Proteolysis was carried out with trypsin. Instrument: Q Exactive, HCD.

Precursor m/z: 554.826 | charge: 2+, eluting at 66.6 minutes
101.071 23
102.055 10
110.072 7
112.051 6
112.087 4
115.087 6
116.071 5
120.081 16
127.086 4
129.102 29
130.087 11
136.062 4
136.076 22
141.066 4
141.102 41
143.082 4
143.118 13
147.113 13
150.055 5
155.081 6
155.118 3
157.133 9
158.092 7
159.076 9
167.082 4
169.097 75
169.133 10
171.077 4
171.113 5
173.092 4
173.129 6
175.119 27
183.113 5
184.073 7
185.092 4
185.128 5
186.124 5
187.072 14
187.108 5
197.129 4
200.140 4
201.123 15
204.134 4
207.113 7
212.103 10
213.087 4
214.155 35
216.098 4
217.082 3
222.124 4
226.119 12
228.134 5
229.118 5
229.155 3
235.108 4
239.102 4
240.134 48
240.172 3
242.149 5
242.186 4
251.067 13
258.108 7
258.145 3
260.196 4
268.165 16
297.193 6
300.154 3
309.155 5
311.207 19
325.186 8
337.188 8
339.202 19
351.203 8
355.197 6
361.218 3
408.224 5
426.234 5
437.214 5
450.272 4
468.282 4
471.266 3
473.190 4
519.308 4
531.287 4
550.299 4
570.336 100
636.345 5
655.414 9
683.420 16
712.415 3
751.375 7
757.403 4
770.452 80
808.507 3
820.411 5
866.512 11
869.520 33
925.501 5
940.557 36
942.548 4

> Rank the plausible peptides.
APAVSLPGAVAR
Chance of being right: 0.99
Other contenders: nothing close

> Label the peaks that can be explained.
m/z 175.119: y1
m/z 570.336: y6
m/z 683.420: y7
m/z 770.452: y8
m/z 869.520: y9
m/z 940.557: y10
m/z 519.308: y11++
m/z 169.097: b2
m/z 240.134: b3
m/z 339.202: b4
m/z 426.234: b5
m/z 158.092: y1-NH3
m/z 222.124: b3-H2O
m/z 408.224: b5-H2O
m/z 141.102: a2
m/z 311.207: a4
m/z 127.086: PG-CO internal
m/z 143.118: AV-CO internal
m/z 155.081: PG internal
m/z 171.113: AV internal
m/z 173.129: SL-CO internal
m/z 183.113: SL-H2O internal
m/z 187.108: VS internal
m/z 201.123: SL internal
m/z 226.119: PGA internal
m/z 228.134: GAV internal
m/z 242.149: AVA internal
m/z 258.145: AVS internal
m/z 268.165: PAV internal
m/z 325.186: PGAV internal
m/z 355.197: PAVS internal
m/z 468.282: PAVSL internal
m/z 112.087: immonium R-NH3

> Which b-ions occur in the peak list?
b2, b3, b4 and b5.

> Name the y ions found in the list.
y1, y6, y7, y8, y9, y10 and y11.